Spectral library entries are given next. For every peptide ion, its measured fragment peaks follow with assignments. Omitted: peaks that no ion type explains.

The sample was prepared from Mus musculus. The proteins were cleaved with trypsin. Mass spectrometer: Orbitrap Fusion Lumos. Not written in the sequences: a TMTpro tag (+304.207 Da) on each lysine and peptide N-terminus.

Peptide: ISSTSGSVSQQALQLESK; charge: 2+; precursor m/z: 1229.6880
305.215 (40) "cleaved tag"
390.304 (48) "a1"
418.299 (100) "b1"
451.321 (53) "y1"
505.331 (17) "b2"
538.353 (99) "y2"
592.363 (31) "b3"
667.395 (59) "y3"
693.412 (32) "b4"
780.484 (35) "y4"
891.518 (28) "y5-NH3"
908.536 (36) "y5"
924.498 (48) "b7"
1005.554 (26) "b8-H2O"
1021.633 (24) "y6"
1023.568 (27) "b8"
1092.659 (24) "y7"
1366.715 (27) "b11"
1437.761 (32) "b12"
Est. probability: 0.99

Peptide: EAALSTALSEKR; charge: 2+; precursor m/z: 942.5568
175.118 (33) "y1"
305.214 (25) "cleaved tag"
406.262 (21) "a1"
434.257 (94) "b1"
477.298 (8) "a2"
505.294 (61) "b2"
548.335 (9) "a3"
576.331 (72) "b3"
590.394 (13) "y2-NH3"
607.420 (98) "y2"
661.420 (10) "a4"
689.415 (51) "b4"
719.439 (7) "y3-NH3"
736.463 (10) "y3"
758.435 (5) "b5-H2O"
776.447 (24) "b5"
806.468 (12) "y4-NH3"
823.496 (25) "y4"
859.484 (13) "b6-H2O"
877.493 (12) "b6"
919.551 (11) "y5-NH3"
930.521 (10) "b7-H2O"
933.549 (35) "precursor-H2O^2+"
936.578 (19) "y5"
948.532 (25) "b7"
990.591 (8) "y6-NH3"
1007.616 (28) "y6"
1061.616 (26) "b8"
1108.664 (30) "y7"
1148.645 (7) "b9"
1178.673 (12) "y8-NH3"
1195.695 (76) "y8"
1259.679 (8) "b10-H2O"
1277.693 (13) "b10"
1291.753 (7) "y9-NH3"
1308.778 (47) "y9"
1362.796 (6) "y10-NH3"
1379.818 (44) "y10"
1433.830 (9) "y11-NH3"
1450.853 (100) "y11"
1692.951 (5) "b11-NH3"
1709.990 (10) "b11"
Est. probability: 0.99